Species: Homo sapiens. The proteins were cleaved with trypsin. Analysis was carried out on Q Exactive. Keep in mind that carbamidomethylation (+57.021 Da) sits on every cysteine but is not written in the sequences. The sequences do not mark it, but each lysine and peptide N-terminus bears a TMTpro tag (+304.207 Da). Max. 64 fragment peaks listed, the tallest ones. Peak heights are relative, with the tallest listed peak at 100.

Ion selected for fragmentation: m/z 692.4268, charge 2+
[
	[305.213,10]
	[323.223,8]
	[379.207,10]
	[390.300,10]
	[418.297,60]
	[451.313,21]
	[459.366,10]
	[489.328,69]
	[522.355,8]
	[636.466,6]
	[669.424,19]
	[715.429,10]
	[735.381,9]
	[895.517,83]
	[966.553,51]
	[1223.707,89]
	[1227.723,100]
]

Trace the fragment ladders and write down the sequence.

With m/z 692.4268 and charge 2+, the precursor has a neutral mass of 1382.839 Da.

Take water plus a proton (19.018) as the start and read the y series from the C-terminus:
y1 451.313: +432.295 = K(+304.21)
y2 522.355: +71.042 = A
y3 669.424: +147.069 = F
y5 895.517: +226.093 = possibly E + P
y6 966.553: +71.036 = A
The last y ion falls 417.29 short of MH+, which corresponds to L/I with the terminal +304.21

b ions: N-terminus first, starting mass one proton (1.007):
b1 418.297: +417.290 = L/I with the terminal +304.21
b2 489.328: +71.031 = A
b4 715.429: +226.101 = possibly E + P
Delta (MH+ - H2O - last b): 650.41 = an open gap

Together the steps give LA[226.101 Da]FAK, with each open stretch written as its mass. L is written for L/I.

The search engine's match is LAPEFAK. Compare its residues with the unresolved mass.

PE weighs 226.095, for the gap of 226.101.
Peptide mass: 1382.842 Da (calculated).

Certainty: very strong
Fragment ions:
305.213 → tag ion
390.300 → a1
418.297 → b1
451.313 → y1
489.328 → b2
522.355 → y2
669.424 → y3
715.429 → b4
895.517 → y5
966.553 → y6